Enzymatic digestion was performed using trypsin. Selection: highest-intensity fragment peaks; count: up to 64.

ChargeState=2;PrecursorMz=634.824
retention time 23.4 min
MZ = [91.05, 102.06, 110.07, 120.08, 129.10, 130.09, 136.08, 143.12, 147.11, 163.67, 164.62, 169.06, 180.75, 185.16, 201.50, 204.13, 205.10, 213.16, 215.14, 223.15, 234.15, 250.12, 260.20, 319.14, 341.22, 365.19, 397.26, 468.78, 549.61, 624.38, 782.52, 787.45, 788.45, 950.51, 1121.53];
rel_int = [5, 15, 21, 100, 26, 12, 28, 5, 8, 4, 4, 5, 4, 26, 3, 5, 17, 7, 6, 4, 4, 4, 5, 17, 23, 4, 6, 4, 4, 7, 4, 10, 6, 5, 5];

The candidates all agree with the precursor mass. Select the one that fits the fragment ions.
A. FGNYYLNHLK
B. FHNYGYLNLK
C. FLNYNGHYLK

A. b and y ions with a match: 8 for A, 2 for B and 2 for C.

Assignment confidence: 0.99
Labelled peaks: F immonium at 120.08, Y immonium at 136.08, y1-H2O at 129.10, H immonium at 110.07, b3 at 319.14, b2 at 205.10, y1-NH3 at 130.09, y6 at 787.45, y1 at 147.11, y5 at 624.38, y3 at 397.26, y2 at 260.20, y7 at 950.51, int LNH at 365.19